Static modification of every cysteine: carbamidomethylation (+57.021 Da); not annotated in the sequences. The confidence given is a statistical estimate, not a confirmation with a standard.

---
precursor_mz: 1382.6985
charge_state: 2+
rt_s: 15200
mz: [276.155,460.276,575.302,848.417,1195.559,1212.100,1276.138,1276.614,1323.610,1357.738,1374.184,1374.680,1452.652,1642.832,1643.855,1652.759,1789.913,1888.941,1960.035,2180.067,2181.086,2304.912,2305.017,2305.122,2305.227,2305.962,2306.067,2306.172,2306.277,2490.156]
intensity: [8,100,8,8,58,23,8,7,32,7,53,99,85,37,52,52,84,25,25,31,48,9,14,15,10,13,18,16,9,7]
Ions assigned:
276.155 y2
460.276 y4
575.302 y5
1357.738 y12
1789.913 y16
1960.035 y18
1212.100 y22++
1276.138 y23++
2305.122 b21
1374.184 p-NH3++
1374.680 p-NH3++ M+1
Ranked matches: {"NVQGWGYAVFGEVIEGREVVDAIEK": "strong, 90%"}
Formula: C125H190N32O39
Precursor mass error: -1.6 ppm
Share of listed intensity explained: 45%
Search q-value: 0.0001
Protein's organism: Pseudomonas putida
Residues whose order the peaks leave open: N1-V2, G4-Y7, A8-V9, F10-V13, I14-V20, A22-I23, E24-K25

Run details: organism=Pseudomonas putida KT2440. Sample conditions: strain: PaW85 (KT2440 isogenic); material: whole cells; genotype: rluA deletion; medium: M9 glucose + casamino acids; time: mid-log phase. Digestion protease: trypsin. Analysis was carried out on LTQ Orbitrap XL.